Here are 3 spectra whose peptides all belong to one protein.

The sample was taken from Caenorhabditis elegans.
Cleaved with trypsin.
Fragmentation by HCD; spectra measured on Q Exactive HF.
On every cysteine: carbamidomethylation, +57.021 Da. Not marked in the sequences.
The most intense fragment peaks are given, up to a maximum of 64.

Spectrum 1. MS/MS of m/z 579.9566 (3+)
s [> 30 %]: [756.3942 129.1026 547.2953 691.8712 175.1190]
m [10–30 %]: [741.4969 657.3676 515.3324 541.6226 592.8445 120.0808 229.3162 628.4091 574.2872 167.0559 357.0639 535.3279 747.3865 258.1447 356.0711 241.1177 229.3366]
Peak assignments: y1 at 175.1190; b2-NH3 at 241.1177; b2 at 258.1447; y4 at 515.3324; y9++ at 535.3279; p-H3PO4+++ at 547.2953; p-NH3+++ at 574.2872; y10++ at 592.8445; y5 at 628.4091; y11++ at 657.3676; y12-H3PO4++ at 691.8712; y6 at 741.4969; y13-H3PO4++ at 756.3942
Top hit: KES[Phospho]EDRGDILNLLR [99%]

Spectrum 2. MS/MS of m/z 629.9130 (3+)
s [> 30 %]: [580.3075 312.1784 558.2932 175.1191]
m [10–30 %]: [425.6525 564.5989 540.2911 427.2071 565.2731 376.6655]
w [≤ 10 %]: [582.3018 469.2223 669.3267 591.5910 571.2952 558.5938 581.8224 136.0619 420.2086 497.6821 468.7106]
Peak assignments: y1 at 175.1191; y2 at 312.1784; y3 at 427.2071; b4-H3PO4 at 469.2223; y4 at 540.2911; b5-H3PO4 at 582.3018; y5 at 669.3267
Top hit: QRDS[Phospho]IEDS[Phospho]QEIDHR [99%]

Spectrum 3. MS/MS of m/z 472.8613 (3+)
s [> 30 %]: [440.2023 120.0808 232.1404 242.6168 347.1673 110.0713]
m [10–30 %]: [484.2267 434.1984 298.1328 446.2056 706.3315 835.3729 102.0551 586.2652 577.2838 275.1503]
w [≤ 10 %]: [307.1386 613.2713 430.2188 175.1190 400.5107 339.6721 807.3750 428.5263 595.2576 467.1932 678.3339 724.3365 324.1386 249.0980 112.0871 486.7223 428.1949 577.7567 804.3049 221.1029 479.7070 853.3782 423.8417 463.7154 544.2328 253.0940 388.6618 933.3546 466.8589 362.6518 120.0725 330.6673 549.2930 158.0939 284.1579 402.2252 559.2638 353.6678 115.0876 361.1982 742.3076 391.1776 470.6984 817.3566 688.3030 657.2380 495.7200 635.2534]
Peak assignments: imm. E at 102.0551; imm. H at 110.0713; imm. R-NH3 at 112.0871; imm. F at 120.0808; y1-NH3 at 158.0939; y1 at 175.1190; y2 at 232.1404; y4++ at 242.6168; int. HD at 253.0940; y5-H2O++ at 298.1328; y5++ at 307.1386; y3 at 347.1673; b6-H3PO4++ at 353.6678; b3 at 361.1982; y6-H2O++ at 362.6518; y10+++ at 423.8417; b4-H3PO4 at 430.2188; p-H3PO4+++ at 440.2023; p-H2O+++ at 466.8589; p-H2O+++ iso1 at 467.1932; y8-H3PO4++ at 479.7070; y4 at 484.2267; b8-H3PO4++ at 486.7223; b9-H3PO4++ at 544.2328; b5-H3PO4 at 577.2838; y10-H3PO4++ at 586.2652; y5-H2O at 595.2576; y5 at 613.2713; y10++ at 635.2534; b6-H3PO4 at 706.3315; y6 at 742.3076; b6 at 804.3049; b7-H3PO4 at 835.3729; b7 at 933.3546
Top hit: FGRS[Phospho]FEEHDGR [99%]

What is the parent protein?
Protein clarinet (cla-1, W6RTA4).